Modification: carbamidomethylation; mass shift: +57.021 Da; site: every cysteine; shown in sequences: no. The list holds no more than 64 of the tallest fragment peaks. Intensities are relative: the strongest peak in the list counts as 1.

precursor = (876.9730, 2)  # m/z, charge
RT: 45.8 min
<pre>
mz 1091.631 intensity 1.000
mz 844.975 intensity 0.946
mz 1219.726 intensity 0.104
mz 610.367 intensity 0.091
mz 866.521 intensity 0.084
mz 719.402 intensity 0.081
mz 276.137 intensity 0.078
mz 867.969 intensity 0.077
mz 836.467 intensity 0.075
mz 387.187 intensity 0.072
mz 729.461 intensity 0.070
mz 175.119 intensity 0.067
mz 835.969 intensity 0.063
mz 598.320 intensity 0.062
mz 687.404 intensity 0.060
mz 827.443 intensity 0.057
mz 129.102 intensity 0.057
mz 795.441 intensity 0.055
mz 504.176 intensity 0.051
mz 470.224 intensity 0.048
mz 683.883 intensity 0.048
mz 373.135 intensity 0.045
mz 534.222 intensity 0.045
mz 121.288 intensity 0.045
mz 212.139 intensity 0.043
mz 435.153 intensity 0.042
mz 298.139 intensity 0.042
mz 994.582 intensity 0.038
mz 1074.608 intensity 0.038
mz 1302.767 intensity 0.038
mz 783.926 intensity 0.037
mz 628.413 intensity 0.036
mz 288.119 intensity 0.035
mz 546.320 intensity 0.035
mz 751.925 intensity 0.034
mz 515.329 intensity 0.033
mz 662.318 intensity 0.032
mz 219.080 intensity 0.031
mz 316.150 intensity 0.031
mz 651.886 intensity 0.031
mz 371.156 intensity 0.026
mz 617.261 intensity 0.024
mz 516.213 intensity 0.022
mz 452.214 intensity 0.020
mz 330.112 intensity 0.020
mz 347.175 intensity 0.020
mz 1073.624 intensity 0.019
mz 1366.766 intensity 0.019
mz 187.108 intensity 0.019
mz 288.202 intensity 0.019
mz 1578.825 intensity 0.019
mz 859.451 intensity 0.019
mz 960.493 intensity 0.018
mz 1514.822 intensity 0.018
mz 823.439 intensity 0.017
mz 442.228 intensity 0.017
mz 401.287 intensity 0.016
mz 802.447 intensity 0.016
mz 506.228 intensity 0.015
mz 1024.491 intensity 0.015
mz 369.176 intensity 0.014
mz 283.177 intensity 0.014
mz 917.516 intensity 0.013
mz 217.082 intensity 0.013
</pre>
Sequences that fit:
* VSEAM[Oxidation]KPQHTLNLLR: confident, 99%
Modified residues: oxidation on M5 | Calculated mass: 1751.9352 Da | Intensity explained: 87% | Source protein: Exo-1,4-beta glucosidase (PBR_0352, D8DY03) | Protein positions: 768-782 | Organism: Segatella baroniae | Order not shown by the fragments: none
Annotated peaks: y1 (175.119) | b2 (187.108) | int(SE) (217.082) | int(AM[Oxidation]) (219.080) | int(M[Oxidation]K) (276.137) | int(SEA) (288.119) | y2 (288.202) | b3-H2O (298.139) | b3 (316.150) | int(AM[Oxidation]K) (347.175) | b4-H2O (369.176) | b4 (387.187) | y3 (401.287) | int(SEAM[Oxidation]) (435.153) | b5-CH4SO (470.224) | a5 (506.228) | y4 (515.329) | b5-H2O (516.213) | b5 (534.222) | y9++ (546.320) | b6-CH4SO (598.320) | y10++ (610.367) | y5 (628.413) | y11-CH4SO++ (651.886) | b6 (662.318) | y11++ (683.883) | y12-CH4SO++ (687.404) | y12++ (719.402) | y6 (729.461) | y13-CH4SO++ (751.925) | y13++ (783.926) | y14-CH4SO++ (795.441) | y14++ (827.443) | p-CH4SO++ (844.975) | y7 (866.521) | p-H2O++ (867.969) | b9-CH4SO (960.493) | y8 (994.582) | b9 (1024.491) | y9-H2O (1073.624) | y9-NH3 (1074.608) | y9 (1091.631) | y10 (1219.726) | y11-CH4SO (1302.767) | y11 (1366.766) | b14 (1578.825)

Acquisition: The sample comes from Segatella baroniae B14. Recorded for this sample: strain: B14; material: cells; medium: M2-B. The protease here was trypsin. The instrument in this experiment was Q Exactive HF; ions were fragmented by HCD.